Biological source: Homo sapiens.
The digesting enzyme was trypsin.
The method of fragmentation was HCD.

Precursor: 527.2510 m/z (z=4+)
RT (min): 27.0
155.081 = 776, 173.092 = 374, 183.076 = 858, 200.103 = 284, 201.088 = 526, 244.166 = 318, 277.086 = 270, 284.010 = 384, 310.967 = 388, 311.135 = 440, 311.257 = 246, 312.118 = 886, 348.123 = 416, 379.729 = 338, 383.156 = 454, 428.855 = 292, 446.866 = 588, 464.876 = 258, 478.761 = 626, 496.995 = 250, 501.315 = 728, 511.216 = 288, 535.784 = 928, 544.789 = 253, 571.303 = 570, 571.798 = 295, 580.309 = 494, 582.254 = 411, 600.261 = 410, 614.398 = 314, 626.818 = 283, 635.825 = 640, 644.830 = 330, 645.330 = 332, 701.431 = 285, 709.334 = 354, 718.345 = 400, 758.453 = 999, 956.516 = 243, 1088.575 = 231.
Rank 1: EAEAQAAM(ox)EANSEGSLTRPK - 99%
Molecular formula: C84H140N26O35S; Calculated monoisotopic mass: 2104.9695 Da; Backbone bonds with an ion: 11 of 19; Protein's organism: Homo sapiens; Precursor neutral mass: 2104.975 Da
Assignments:
- a(2), 173.092
- b(2)-H2O, 183.076
- internal AQ, 200.103
- b(2), 201.088
- y(2), 244.166
- internal M(ox)E, 277.086
- b(3)-H2O, 312.118
- internal AM(ox)E, 348.123
- y(7)^2, 379.729
- b(4)-H2O, 383.156
- y(9)-H2O^2, 478.761
- y(4), 501.315
- b(5)-H2O, 511.216
- y(10)-H2O^2, 535.784
- y(10)^2, 544.789
- y(11)-H2O^2, 571.303
- y(11)-NH3^2, 571.798
- y(11)^2, 580.309
- b(6)-H2O, 582.254
- b(6), 600.261
- y(5), 614.398
- y(12)-H2O^2, 635.825
- y(12)^2, 644.830
- y(12)^2 M+1, 645.330
- y(6), 701.431
- y(13)^2, 718.345
- y(7), 758.453
- y(9)-H2O, 956.516
- y(10), 1088.575